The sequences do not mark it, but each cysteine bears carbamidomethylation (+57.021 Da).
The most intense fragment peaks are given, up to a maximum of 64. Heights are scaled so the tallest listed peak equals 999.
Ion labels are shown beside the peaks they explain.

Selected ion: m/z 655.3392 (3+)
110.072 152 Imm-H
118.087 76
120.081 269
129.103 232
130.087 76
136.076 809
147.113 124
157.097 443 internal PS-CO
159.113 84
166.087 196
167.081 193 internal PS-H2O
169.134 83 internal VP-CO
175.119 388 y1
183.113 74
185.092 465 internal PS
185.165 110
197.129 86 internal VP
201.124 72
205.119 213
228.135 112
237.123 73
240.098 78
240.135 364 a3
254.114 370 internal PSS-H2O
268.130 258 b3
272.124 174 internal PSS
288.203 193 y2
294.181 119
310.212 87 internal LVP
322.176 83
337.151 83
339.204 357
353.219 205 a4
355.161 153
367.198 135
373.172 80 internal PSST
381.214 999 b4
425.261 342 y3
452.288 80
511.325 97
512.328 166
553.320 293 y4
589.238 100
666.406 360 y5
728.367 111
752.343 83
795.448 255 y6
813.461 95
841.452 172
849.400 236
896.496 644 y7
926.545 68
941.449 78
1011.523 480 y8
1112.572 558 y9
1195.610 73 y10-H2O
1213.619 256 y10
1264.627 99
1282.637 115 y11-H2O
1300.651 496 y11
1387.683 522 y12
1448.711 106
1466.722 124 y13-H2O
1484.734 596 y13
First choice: N(-nh3)GLLVPSSTTDTELQHIR
Confidence: 35%
Other candidates: N(-nh3)GLIVPSSTTDTELQHIR, 35%
The sequence fits with Ile and with Leu.

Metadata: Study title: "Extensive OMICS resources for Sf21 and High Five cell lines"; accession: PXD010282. Organisms in this study: Spodoptera frugiperda and Trichoplusia ni. Recorded for this sample: strain: Sf21; material: cells; extract: tryptic peptides, high pH reversed-phase prefractionated; method: MaxQuant Andromeda peak list, HCD FTMS. For digestion, trypsin was used. The software merged each recognised isotope cluster into one peak at charge 1.